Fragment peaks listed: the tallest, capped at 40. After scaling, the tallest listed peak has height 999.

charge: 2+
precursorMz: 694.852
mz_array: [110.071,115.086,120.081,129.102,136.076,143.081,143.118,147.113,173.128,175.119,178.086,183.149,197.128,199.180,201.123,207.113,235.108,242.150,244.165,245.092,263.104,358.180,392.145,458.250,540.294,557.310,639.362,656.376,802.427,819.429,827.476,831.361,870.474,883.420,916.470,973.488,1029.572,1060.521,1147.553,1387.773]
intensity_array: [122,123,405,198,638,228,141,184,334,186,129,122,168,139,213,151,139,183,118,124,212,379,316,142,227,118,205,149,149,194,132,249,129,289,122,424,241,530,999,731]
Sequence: AAVSSGNYVAFFR (prob. 0.99)
Mods: none; Molecular formula: C64H93N17O18; From protein: SAC3 family protein A isoform X1 (LOC107781834, A0A1S3Z148); Position in protein: 890-902; Measured neutral mass: 1387.689 Da
Peak assignments:
115.086  a2+
120.081  imm. F
136.076  imm. Y
143.081  b2+
175.119  y1+
242.150  b3+
540.294  y4+
639.362  y5+
802.427  y6+
916.470  y7+
973.488  y8+
1060.521  y9+
1147.553  y10+

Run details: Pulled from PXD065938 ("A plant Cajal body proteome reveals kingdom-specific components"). The sample was obtained from Nicotiana benthamiana. Protein digestion was performed with trypsin. Processing: isotope clusters collapsed and converted to charge 1; other peaks left as measured.